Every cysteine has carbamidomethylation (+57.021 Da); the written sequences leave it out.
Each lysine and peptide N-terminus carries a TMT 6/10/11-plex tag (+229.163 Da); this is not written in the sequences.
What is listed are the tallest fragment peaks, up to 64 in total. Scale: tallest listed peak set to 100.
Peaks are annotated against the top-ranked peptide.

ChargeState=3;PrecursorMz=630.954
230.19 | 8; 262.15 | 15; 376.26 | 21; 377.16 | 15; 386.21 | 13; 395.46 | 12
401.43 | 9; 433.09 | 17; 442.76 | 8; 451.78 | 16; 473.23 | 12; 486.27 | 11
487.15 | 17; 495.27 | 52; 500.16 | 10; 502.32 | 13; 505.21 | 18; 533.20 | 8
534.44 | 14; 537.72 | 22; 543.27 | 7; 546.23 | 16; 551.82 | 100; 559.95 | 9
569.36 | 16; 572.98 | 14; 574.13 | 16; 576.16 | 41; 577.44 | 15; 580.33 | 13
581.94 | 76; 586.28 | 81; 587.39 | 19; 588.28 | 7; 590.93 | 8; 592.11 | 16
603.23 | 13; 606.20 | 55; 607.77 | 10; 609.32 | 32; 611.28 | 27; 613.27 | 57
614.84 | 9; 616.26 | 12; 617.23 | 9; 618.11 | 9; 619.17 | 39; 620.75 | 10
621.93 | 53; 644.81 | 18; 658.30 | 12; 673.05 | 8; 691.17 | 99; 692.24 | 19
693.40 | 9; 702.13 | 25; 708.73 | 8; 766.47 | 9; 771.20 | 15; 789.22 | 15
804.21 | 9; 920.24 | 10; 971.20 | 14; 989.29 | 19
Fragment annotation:
* 262.15 = y2
* 505.21 = y4
* 576.16 = y5
* 691.17 = y6
* 804.21 = y7
* 971.20 = y8
* 486.27 = y8++
* 487.15 = b3
* 574.13 = b4
* 702.13 = b5
* 789.22 = b6
* 920.24 = b7
* 658.30 = b10++
* 673.05 = y6-H2O
* 771.20 = b6-H2O
* 451.78 = b7-H2O++
* 989.29 = b8-H3PO4
* 495.27 = b8-H3PO4++
* 609.32 = b10-H3PO4++
* 644.81 = b11-H3PO4++
* 708.73 = b12-H3PO4++
* 766.47 = b13-H3PO4++
* 546.23 = y10-H3PO4++ or a4
* 551.82 = y9++ or b9-H3PO4++
* 692.24 = y6 isotope
Interpretation: SGLSQSMS(+79.97)IDAQDSR
Match confidence: 65%
Next best: SGLSQS(+79.97)MSIDAQDSR, probability 35%
Protein: Cordon-bleu protein-like 1 (Cobll1, Q3UMF0); Location: 1259-1273; Species: Mus musculus

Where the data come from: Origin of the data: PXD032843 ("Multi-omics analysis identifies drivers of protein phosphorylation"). Material from Mus musculus was analysed. Conditions of this sample: strain: Collaborative Cross strains (mixed in multiplex); material: liver; treatment: fasted 6 hours; extract: Fe-NTA phosphopeptide enrichment; multiplexed samples: male and female mice of 58 Collaborative Cross strains plus pooled reference. Digestion of the proteins employed trypsin. MS/MS fragmentation: CID. Fragment tolerance: 0.5 m/z.